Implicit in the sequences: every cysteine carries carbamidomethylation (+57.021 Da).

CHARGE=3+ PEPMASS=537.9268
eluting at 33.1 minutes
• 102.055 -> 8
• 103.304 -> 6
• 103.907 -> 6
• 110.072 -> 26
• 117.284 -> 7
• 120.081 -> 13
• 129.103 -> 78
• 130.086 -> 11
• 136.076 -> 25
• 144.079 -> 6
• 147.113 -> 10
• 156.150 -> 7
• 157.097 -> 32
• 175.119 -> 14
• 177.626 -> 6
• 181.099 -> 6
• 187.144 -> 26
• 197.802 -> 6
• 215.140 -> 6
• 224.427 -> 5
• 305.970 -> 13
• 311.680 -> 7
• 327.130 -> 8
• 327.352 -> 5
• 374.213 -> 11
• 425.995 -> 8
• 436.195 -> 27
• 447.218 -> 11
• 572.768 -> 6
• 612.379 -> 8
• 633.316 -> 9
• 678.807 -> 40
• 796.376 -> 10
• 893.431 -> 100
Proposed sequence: GVVPDNHPYCVGAAR
Certainty: 0.99
Alternatives: -
Calculated mass: 1610.7624 Da; From protein: 2-hydroxyacyl-CoA lyase 1 (HACL1, Q9UJ83); Location: 252-266; Organism: Homo sapiens; Precursor neutral mass: 1610.759 Da; Order not shown by the fragments: G1-V2, P4-D5, N6-H7, C10-V11, G12-A14
Fragment assignments:
y1	175.119
y4	374.213
y6	633.316
y7	796.376
y8	893.431
y8 2+	447.218
y10 2+	572.768
y12 2+	678.807
b2	157.097
a2	129.103
internal PDN	327.130
H immonium	110.072
Y immonium	136.076

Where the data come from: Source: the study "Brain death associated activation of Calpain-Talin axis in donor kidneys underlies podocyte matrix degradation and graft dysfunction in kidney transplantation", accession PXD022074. The biological material was derived from Homo sapiens. Experimental condition: run type: fraction series; material: kidney cortex biopsy, pooled; fraction: gel slice 12. Enzyme: trypsin. Measurements were performed with Q Exactive HF as the instrument.